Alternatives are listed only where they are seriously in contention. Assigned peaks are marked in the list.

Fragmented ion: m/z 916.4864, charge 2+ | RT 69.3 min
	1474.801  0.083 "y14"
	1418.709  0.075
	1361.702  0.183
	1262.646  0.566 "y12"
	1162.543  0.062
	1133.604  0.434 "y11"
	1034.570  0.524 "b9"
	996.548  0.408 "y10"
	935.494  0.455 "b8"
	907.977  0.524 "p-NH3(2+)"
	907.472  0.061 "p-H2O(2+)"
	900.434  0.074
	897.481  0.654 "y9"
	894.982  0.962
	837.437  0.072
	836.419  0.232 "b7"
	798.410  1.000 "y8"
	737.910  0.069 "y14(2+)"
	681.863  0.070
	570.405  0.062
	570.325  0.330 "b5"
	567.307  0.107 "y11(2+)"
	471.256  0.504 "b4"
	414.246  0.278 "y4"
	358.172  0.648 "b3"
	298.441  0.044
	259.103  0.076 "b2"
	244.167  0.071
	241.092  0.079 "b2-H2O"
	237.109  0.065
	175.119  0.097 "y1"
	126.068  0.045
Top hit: (+43.01)-SQVLVEHVVPASEPAAR - almost certain, 99%
PTMs: carbamylation on the N-terminus
Chemical formula: C79H130N24O26
Intensity explained: 80%
Backbone bonds with an ion: 10 of 16
Protein: Protein naked cuticle homolog 2 (NKD2, Q969F2)
Location: 299-315
Species: Homo sapiens
Precursor neutral mass: 1830.958 Da
Stretches of unproven order: S1-Q2, P10-E13, P14-A16

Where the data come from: The sample was sourced from Homo sapiens. Sample conditions: strain: U2OS; treatment: hydroxyurea; time: 24 h; extract: His10-SUMO-2 conjugate purification (denaturing). The peptides come from proteins digested with trypsin. Ion dissociation was performed by HCD.